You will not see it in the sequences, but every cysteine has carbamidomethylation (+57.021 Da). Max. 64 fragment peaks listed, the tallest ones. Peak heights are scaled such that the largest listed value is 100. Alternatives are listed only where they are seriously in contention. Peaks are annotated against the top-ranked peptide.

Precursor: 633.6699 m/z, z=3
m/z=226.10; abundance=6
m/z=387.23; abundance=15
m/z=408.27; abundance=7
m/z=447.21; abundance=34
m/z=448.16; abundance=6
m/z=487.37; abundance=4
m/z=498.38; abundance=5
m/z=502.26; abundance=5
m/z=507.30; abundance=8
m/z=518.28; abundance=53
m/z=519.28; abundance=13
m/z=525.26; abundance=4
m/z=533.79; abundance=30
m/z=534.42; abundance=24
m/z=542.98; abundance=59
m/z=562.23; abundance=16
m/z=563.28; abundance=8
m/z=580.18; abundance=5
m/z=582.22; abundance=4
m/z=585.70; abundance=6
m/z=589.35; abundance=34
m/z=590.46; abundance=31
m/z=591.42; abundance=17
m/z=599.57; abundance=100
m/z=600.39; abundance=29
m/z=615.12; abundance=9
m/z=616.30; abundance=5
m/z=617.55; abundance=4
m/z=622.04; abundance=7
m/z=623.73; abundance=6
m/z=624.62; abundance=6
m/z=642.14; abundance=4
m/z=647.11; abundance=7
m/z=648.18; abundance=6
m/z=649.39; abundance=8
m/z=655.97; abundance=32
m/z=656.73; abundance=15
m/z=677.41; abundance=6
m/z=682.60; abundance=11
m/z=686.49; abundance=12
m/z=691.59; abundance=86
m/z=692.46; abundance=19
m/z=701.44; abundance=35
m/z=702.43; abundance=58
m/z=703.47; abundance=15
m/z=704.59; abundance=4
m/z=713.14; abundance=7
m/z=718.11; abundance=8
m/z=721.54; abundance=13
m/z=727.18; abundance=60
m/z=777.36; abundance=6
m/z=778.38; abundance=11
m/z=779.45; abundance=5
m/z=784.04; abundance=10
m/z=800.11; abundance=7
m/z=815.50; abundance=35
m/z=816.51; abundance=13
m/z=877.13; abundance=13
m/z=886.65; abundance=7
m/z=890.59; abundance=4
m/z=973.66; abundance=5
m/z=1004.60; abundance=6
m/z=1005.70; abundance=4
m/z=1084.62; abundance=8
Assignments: 226.10 b_2-H2O, 408.27 y_7++, 447.21 y_3, 448.16 y_3 M+1, 487.37 y_9++, 498.38 b_10-H2O++, 507.30 b_10++, 518.28 y_4, 519.28 y_4 M+1, 533.79 b_11-H2O++, 542.98 b_11++, 589.35 y_5, 599.57 b_12++, 655.97 b_13++, 682.60 b_14-H2O++, 691.59 b_14++, 701.44 b_7, 702.43 y_6, 703.47 y_6 M+1, 727.18 b_15++, 784.04 b_16++, 815.50 y_7, 816.51 y_7 M+1, 877.13 b_17++, 886.65 y_8, 973.66 y_9, 1084.62 b_11 or y_10-NH3
Ranking: {"RSSELGAPQSAIIAANWK": 0.99}
Modifications: none | Elemental formula: C83H135N25O26 | Calculated monoisotopic mass: 1898.0010 Da | Error: -6.9 ppm

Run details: The sample originates from Chlamydomonas reinhardtii. Digestion protease: trypsin. Fragments were measured at unit resolution, so match them within 0.5 m/z.